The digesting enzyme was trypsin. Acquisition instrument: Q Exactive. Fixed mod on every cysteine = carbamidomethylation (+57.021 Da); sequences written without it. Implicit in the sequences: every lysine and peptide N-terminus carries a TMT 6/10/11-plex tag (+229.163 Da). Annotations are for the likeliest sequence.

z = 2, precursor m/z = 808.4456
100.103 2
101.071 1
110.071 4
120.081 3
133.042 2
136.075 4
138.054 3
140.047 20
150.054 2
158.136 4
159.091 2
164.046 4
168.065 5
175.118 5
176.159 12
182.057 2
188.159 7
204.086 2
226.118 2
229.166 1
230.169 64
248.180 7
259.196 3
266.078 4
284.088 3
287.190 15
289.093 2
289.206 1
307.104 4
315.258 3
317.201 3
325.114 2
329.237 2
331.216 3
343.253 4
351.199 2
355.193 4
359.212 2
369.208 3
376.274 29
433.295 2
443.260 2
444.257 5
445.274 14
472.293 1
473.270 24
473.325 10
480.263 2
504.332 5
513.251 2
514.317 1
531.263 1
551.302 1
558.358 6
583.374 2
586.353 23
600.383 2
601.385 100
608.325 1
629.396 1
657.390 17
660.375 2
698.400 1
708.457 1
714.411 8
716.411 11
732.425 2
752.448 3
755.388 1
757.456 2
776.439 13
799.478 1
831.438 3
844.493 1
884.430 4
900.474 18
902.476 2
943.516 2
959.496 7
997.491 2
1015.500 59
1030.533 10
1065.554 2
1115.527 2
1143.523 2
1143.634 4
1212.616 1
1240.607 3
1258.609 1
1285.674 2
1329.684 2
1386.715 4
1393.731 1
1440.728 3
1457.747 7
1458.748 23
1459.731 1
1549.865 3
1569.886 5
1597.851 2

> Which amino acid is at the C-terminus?
Lysine, i.e. K.

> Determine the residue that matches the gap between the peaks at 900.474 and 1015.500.
Difference 115.026, in line with aspartate (D) (residue mass 115.027).

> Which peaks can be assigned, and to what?
376.274  y1
504.332  y2
601.385  y3
716.411  y4
831.438  y5
902.476  y6
959.496  y7
1030.533  y8
1329.684  y10
287.190  b1
473.270  b2
586.353  b3
657.390  b4
714.411  b5
900.474  b7
1015.500  b8
1240.607  b10
583.374  y3-H2O
698.400  y4-H2O
997.491  b8-H2O
259.196  a1
445.274  a2
558.358  a3
629.396  a4
1212.616  a10
226.118  internal-PQ
101.071  imm. Q
159.091  imm. W
230.169  tag ion

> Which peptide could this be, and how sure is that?
GWLAGADDPQK (confidence 99%)

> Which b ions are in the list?
b1, b2, b3, b4, b5, b7, b8 and b10.

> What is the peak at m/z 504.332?
m/z 504.332 is assigned as y2, that is, the last 2 residues (QK), charge 1+.